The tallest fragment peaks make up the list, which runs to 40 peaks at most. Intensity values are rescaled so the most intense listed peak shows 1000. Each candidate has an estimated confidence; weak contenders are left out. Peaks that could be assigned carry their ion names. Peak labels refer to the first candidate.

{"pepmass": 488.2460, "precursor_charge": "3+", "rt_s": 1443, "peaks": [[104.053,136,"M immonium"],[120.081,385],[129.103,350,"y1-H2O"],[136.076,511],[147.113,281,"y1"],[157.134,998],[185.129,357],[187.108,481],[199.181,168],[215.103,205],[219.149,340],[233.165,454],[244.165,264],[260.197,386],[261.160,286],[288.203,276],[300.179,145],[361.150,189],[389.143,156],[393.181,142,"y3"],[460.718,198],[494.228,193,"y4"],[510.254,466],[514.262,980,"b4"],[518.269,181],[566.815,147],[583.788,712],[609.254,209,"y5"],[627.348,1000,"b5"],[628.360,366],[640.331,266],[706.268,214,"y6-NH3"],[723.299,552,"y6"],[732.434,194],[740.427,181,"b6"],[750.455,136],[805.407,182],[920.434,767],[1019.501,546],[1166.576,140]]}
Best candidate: LREDILNDTMDK - confident
Mods: none
Molecular formula: C60H103N17O23S
Error: +1.9 ppm
Cleavages seen: 7 of 11
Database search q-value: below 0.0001
Measured neutral mass: 1461.716 Da
Likely interfering peptide: AIIFVDDSDKNVK (3+, m/z 488.60): b2 185.129, y7 805.407, y8 920.434, y9 1019.501, y10 1166.576

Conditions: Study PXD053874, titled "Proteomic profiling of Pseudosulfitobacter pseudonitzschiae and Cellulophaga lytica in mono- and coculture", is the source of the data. Species listed for the study: Cellulophaga lytica and Pseudosulfitobacter pseudonitzschiae. Recorded for this sample: material: cells from agar colonies; medium: RMAR agar (1.2% agar). The proteins were cleaved with trypsin. Measured on Orbitrap Exploris 480 (HCD).